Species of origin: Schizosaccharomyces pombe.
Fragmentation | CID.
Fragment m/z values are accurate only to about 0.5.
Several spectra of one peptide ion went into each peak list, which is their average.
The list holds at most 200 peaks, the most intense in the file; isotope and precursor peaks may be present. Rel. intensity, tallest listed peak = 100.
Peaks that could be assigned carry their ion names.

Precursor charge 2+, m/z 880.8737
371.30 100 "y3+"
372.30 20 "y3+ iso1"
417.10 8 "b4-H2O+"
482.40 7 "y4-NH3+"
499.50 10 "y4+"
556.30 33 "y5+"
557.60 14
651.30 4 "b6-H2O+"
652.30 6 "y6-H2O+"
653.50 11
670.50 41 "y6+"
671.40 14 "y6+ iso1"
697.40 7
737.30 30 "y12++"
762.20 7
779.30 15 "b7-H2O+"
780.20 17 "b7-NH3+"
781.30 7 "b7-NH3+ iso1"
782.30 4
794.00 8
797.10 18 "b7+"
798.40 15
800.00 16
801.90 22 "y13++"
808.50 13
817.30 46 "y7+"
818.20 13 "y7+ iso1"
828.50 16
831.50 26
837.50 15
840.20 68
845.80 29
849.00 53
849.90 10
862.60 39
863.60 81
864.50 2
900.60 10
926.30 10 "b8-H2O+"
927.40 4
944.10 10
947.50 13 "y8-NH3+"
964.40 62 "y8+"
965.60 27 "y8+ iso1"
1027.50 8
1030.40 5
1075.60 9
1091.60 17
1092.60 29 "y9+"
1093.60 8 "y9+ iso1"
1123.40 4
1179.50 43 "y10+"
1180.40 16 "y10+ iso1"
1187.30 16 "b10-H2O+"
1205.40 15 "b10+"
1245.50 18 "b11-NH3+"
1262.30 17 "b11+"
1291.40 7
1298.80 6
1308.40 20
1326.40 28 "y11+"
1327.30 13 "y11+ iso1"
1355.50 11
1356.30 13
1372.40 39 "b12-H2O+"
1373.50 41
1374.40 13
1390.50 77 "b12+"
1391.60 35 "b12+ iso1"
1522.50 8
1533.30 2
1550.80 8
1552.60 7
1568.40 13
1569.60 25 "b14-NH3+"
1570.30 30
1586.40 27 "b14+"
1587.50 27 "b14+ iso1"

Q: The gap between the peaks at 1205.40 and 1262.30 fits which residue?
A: Gap: 56.90 | Match: glycine (G) | Residue mass: 57.02

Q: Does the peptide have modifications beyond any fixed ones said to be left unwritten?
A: Yes, record oxidation on M4, oxidation on M5 and oxidation on M9.

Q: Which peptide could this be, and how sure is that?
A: ASEM[Oxidation]M[Oxidation]SQFM[Oxidation]NGQPVR
Conf.: near certain, 99%

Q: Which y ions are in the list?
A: y3, y4, y5, y6, y7, y8, y9, y10, y11, y12 and y13.

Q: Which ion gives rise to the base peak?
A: m/z 371.30 is y3+: the last 3 residues (PVR), charge 1+.

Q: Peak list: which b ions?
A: b7, b10, b11, b12 and b14.

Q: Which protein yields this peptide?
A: Probable acid phosphatase SPBC4.06 (SPBC4.06, Q9USS6), residues 221 to 235.